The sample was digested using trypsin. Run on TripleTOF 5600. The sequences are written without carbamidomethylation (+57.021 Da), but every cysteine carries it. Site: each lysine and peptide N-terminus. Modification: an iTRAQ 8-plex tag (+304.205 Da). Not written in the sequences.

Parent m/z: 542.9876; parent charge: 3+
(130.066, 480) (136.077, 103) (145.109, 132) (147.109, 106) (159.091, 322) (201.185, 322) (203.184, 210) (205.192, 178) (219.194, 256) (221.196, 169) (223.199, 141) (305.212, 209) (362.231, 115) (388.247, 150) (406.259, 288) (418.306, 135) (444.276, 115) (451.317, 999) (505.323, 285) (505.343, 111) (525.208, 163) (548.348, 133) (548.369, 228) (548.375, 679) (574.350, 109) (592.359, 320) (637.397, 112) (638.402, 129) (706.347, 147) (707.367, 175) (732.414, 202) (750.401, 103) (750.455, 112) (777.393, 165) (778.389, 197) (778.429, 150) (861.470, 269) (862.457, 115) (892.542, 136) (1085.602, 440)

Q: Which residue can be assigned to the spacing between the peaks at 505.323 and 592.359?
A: It works out to 87.036, which fits serine (S) (residue mass 87.032).

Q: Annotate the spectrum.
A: 451.32 (y1 +K), 548.37 (y2 +P), 406.26 (b1 +T), 505.32 (b2 +V), 592.36 (b3 +S), 574.35 (b3-H2O), 861.47 (b5-H2O), 159.09 (W immonium), 305.21 (cleaved tag)

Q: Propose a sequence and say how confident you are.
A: TVSWTVTPK - 0.99

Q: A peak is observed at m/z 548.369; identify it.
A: mz=548.369; ion=y2; description=the last 2 residues (PK), charge 1+

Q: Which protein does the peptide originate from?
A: Pregnancy zone protein-like (PZP, A0ABI7YCX2), residues 862 to 870.

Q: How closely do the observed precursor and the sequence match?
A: Error in ppm: -11.8 (calculated m/z 542.9940).

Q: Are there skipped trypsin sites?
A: Count: 0.